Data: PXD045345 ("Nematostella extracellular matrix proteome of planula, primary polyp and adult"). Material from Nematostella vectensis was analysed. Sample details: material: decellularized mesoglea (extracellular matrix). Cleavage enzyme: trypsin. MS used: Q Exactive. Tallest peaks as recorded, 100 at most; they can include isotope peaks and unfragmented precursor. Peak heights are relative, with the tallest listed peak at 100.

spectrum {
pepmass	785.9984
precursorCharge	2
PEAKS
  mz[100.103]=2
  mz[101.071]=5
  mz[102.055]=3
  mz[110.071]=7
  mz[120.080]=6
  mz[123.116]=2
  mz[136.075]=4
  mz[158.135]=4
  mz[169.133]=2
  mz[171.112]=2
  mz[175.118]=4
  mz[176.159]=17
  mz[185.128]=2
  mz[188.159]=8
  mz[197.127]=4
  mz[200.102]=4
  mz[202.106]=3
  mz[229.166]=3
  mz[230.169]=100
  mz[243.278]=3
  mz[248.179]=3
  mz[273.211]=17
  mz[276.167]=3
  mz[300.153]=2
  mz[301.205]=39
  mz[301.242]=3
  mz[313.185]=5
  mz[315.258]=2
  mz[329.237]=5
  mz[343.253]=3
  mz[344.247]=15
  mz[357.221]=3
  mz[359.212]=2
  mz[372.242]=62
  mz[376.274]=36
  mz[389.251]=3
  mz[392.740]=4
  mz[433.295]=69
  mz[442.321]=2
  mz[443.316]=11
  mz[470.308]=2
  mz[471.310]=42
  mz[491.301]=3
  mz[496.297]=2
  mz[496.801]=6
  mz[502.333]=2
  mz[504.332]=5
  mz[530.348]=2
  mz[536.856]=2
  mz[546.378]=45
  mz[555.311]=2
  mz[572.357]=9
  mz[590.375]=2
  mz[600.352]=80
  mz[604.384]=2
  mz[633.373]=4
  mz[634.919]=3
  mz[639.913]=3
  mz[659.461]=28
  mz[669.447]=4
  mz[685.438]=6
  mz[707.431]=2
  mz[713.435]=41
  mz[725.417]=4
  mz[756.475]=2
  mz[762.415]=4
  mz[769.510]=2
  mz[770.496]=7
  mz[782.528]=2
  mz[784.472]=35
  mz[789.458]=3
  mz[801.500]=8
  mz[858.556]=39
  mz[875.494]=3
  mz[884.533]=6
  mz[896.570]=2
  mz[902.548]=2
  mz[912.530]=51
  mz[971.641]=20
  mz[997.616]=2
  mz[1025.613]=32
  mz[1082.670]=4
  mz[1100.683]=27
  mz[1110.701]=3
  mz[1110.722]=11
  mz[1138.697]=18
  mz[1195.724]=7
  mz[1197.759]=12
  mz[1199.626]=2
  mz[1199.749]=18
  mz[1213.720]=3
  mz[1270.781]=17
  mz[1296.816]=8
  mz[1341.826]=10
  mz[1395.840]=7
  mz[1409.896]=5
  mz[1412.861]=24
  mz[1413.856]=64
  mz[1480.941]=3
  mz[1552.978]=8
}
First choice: (+229.16)-AAVEIAQLLGK(+229.16)
Probability: 0.99
Formula: C66[13C]8H129N15[15N]2O19; Monoisotopic mass: 1569.9860 Da; Precursor mass error: -2.4 ppm; Explained intensity: 70%; Bonds covered: 9 of 10; Taxon: Nematostella vectensis; Measured neutral mass: 1569.982 Da; Residues whose order the peaks leave open: A6-Q7
Fragment assignments:
ion	m/z
Imm-Q	101.071
Imm-E	102.055
int(AV)	171.112
int(IA)	185.128
int(AQ)	200.102
cleaved tag	230.169
a1+	273.211
int(AVE)	300.153
b1+	301.205
int(IAQ)	313.185
a2+	344.247
b2+	372.242
y1+	376.274
y2+	433.295
a3+	443.316
b3+	471.310
y3+	546.378
a4+	572.357
b4+	600.352
y4+	659.461
a5+	685.438
b5+	713.435
y5-NH3+	770.496
y6+	858.556
a7+	884.533
b7+	912.530
y7+	971.641
a8+	997.616
b8+	1025.613
y8-H2O+	1082.670
y8+	1100.683
a9+	1110.701
b9+	1138.697
b10+	1195.724
y9+	1199.749
y10+	1270.781